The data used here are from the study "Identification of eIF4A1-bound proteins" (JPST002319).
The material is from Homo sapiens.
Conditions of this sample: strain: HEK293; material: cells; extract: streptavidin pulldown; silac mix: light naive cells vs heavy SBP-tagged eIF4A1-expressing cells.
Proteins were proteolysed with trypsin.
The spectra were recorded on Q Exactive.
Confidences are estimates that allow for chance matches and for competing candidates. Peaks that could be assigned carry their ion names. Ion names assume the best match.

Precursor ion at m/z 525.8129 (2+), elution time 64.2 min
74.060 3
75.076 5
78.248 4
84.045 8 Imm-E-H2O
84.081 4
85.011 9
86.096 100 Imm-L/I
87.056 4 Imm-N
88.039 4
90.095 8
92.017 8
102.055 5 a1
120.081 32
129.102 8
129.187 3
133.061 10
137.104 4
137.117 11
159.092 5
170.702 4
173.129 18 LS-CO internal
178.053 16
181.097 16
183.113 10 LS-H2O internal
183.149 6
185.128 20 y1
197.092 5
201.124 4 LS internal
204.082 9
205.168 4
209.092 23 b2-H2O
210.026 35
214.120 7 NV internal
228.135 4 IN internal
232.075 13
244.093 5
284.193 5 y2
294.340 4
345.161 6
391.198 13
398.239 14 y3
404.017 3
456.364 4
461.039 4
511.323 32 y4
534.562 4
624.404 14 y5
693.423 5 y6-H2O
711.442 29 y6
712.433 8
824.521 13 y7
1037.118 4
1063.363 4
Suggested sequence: EPLSLINVR(+10)
ID confidence: very high
Alternatives: nothing close
Modifications: a heavy SILAC label on R9
Monoisotopic mass: 1049.6109 Da
Matched intensity: 52%
Backbone bonds with an ion: 7 of 8
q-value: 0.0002
From protein: Serine/threonine-protein phosphatase PGAM5, mitochondrial (PGAM5, Q96HS1)
Protein positions: 66-74
Organism: Homo sapiens
Observed mass: 1049.611 Da